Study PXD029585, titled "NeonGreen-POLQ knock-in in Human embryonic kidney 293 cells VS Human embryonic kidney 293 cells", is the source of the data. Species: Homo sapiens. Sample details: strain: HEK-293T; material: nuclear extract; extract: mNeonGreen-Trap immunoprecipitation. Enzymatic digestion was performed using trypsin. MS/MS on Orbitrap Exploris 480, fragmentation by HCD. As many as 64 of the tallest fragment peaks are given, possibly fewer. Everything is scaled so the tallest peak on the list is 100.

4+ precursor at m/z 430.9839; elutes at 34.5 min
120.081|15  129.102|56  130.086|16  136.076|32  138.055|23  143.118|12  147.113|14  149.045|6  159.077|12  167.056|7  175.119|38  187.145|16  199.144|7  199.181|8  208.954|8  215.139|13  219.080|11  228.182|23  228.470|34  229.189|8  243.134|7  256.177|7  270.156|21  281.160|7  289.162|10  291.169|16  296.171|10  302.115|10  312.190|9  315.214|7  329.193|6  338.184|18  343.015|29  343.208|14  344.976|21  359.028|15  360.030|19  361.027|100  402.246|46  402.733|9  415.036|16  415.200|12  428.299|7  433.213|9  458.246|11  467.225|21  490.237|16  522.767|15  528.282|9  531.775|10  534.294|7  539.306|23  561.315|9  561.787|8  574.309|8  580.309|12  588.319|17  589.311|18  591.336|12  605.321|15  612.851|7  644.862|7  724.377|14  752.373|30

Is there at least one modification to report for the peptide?
Yes, it bears oxidation on M2.

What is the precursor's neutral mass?
1719.906 Da, the result of (m/z minus 1.00728) times 4.

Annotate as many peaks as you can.
y1 +K 147.113, y3 +SG 291.169, y5 +KD 534.294, y6 +A 605.321, y8^2+ +AK 402.733, y10^2+ +EE 531.775, y11^2+ +L 588.319, y12^2+ +L 644.862, b2 +AM[Oxidation] 219.080, b4 +TI 433.213, y1-18 129.102, y1-17 130.086, y9-18^2+ 458.246, y10-18^2+ 522.767, b3-18 302.115, b4-18 415.200, b5-18 528.282, parent^3+ 574.309

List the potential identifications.
AM[Oxidation]TILLEEAKAKDSGK
Estimated confidence: 0.99
Probable second peptide in the scan: AFRDVYHLNR (3+), giving y1 175.119, y2 289.162, y3 402.246, y4 539.306, b5 589.311, b6 752.373